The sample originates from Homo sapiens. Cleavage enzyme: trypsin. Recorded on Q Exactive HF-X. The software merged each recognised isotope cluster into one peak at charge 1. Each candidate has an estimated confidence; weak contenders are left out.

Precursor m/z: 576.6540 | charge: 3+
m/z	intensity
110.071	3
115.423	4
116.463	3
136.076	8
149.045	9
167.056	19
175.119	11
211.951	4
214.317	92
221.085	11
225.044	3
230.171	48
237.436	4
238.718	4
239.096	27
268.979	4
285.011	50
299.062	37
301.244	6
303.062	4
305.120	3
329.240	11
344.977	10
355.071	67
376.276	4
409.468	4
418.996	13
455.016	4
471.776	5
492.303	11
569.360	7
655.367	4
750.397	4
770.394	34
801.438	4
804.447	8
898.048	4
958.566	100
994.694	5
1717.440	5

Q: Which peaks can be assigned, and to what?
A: immonium Y at 136.076, y1 at 175.119, tag ion at 230.171, a1 at 301.244, b1 at 329.240, b2 at 492.303, internal PNK[+229.1629] at 569.360, b3 at 655.367, b4 at 770.394, y6 at 958.566

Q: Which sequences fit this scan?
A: [+229.1629]-VYYDPNK[+229.1629]SQR
Conf.: high